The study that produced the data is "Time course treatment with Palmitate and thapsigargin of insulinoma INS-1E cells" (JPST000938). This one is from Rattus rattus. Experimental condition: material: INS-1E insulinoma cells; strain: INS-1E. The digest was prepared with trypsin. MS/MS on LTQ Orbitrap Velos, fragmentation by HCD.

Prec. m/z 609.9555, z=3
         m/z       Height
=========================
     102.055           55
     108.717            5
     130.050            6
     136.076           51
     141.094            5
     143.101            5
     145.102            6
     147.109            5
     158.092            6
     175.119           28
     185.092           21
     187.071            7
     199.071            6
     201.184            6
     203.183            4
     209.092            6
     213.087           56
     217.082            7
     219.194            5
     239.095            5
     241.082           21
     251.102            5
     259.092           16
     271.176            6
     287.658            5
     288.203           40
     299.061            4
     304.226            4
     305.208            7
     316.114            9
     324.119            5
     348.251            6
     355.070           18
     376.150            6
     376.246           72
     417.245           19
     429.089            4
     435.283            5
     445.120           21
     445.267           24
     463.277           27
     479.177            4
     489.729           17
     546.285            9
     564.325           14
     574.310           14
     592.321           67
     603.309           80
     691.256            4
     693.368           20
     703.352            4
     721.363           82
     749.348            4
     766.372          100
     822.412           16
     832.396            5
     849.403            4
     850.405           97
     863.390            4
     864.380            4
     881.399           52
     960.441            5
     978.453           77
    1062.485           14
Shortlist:
#1 (itraq8)-ASEEEPDYGEELR [99%]
Elemental formula: C70[13C]7H118N19[15N]O31
Calculated mass: 1826.8477 Da
Mass error: -1.7 ppm
Cleavages seen: 12 of 12
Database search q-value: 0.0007
Source protein: Secretogranin-1 (Chgb, O35314)
Residues: 332-344
Neutral mass: 1826.845 Da
Residues whose order the peaks leave open: none
Peak assignments: 766.37 y6; 850.41 b5; 721.36 b4; 603.31 y5; 978.45 y8; 376.25 b1; 592.32 b3; 213.09 int. PD; 102.06 E immonium; 881.40 y7; 136.08 Y immonium; 288.20 y2; 175.12 y1; 463.28 b2; 445.27 b2-H2O; 241.08 int. EE-H2O; 185.09 int. PD-CO; 693.37 a4; 417.25 y3; 489.73 y8^2; 822.41 a5; 259.09 int. EE; 1062.49 b7; 564.33 a3; 574.31 b3-H2O; 546.29 y4; 316.11 int. GEE; 305.21 whole tag; 217.08 int. SE; 187.07 int. GE; 158.09 y1-NH3; 271.18 y2-NH3; 376.15 int. PDY; 348.25 a1; 199.07 int. SE-H2O; 960.44 y8-H2O; 435.28 a2; 832.40 b5-H2O; 749.35 y6-NH3; 691.26 int. PDYGEE; 863.39 y7-H2O; 864.38 y7-NH3; 479.18 int. YGEE; 703.35 b4-H2O